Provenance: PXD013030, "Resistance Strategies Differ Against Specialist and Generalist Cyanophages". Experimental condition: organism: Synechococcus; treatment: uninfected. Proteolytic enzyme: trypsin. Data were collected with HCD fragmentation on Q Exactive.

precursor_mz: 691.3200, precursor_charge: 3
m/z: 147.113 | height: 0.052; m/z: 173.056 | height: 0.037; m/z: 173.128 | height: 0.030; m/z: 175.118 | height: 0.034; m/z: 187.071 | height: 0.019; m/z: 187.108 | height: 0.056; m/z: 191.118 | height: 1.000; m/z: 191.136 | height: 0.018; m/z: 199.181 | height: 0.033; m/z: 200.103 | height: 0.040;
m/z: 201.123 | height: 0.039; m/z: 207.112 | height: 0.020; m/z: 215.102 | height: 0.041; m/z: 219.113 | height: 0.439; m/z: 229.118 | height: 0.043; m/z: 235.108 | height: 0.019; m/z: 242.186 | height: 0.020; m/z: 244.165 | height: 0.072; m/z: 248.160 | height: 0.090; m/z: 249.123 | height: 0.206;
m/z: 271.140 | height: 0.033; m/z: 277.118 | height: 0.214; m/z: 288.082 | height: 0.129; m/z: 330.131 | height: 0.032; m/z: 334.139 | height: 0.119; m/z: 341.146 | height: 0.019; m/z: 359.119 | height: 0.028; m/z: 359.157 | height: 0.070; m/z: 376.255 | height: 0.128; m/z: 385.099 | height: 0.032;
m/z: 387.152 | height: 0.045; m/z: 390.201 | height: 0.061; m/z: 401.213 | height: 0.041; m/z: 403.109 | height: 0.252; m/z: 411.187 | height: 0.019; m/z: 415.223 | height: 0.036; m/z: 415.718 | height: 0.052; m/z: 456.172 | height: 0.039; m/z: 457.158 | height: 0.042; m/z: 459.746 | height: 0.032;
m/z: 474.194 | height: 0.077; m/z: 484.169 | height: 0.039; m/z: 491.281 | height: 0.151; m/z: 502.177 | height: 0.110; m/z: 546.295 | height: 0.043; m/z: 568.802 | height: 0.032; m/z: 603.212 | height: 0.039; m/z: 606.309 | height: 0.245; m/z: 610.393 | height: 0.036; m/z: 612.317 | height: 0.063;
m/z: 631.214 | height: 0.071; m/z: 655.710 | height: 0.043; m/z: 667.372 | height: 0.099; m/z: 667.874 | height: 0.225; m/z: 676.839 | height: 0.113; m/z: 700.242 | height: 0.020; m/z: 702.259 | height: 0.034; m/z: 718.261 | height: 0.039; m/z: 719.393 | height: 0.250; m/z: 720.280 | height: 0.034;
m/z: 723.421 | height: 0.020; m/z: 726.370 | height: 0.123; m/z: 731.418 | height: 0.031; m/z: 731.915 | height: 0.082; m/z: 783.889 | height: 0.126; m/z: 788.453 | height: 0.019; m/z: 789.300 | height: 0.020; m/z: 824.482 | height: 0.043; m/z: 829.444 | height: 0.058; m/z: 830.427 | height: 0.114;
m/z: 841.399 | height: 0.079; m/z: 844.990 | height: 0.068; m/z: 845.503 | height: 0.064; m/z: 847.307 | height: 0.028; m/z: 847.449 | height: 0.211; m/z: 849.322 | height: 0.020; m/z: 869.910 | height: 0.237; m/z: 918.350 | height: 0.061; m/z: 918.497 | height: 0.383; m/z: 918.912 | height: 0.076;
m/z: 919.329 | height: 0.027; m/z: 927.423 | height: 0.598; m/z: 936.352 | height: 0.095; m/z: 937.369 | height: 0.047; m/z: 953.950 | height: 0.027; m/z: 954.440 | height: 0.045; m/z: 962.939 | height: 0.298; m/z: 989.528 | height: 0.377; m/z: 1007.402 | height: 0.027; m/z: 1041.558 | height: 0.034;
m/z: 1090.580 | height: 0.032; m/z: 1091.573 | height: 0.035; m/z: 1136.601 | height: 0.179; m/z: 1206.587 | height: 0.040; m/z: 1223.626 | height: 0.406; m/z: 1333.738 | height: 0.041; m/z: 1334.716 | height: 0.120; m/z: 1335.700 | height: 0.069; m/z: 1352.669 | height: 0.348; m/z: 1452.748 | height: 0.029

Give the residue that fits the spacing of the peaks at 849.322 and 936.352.
They sit 87.030 apart, and that matches serine (S) (residue mass 87.032).

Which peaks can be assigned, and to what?
191.12 [a2+]; 927.42 [y17++]; 219.11 [b2+]; 1223.63 [y11+]; 918.50 [y8+]; 989.53 [y9+]; 1352.67 [y12+]; 962.94 [y18++]; 403.11 [internal-DGDD]; 719.39 [y6+]; 606.31 [y5+]; 869.91 [y16++]; 847.45 [y7+]; 1136.60 [y10+]; 491.28 [y4+]; 288.08 [internal-DGD]; 376.26 [y3+]; 783.89 [y14++]; 726.37 [y13++]; 334.14 [b3+]; 830.43 [y7-NH3+]; 676.84 [y12++]; 936.35 [b9+]; 248.16 [y2+]; 841.40 [y15++]; 918.91 [y17-NH3++]; 359.16 [internal-DDK]; 612.32 [y11++]; 918.35 [b9-H2O+]; 829.44 [y7-H2O+]; 187.11 [internal-DV-CO]; 147.11 [y1+]; 415.72 [y7-NH3++]; 387.15 [internal-GDDV]; 229.12 [internal-VE]; 215.10 [internal-DV]; 200.10 [internal-AQ]; 201.12 [internal-VE-CO]; 173.06 [internal-DG]; 415.22 [y7-H2O++]; 720.28 [b7+]; 271.14 [internal-AAQ]; 330.13 [internal-DDV]; 568.80 [y10++]; 459.75 [y8++]; 359.12 [internal-ADGD]; 207.11 [internal-SF-CO]; 849.32 [b8+]; 187.07 [internal-AD]; 235.11 [internal-SF]

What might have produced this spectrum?
FADGDDVESFAAQIDDKTK (firm, 99%)

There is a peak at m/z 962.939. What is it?
Ion y18++ is the peak at m/z 962.939: the last 18 residues (ADGDDVESFAAQIDDKTK), charge 2+.

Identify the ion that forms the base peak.
For m/z 191.118, the assignment is a2+: the first 2 residues (FA), charge 1+, minus CO.

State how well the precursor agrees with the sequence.
Using the theoretical m/z of 691.3200, one obtains an error of 0.0 ppm.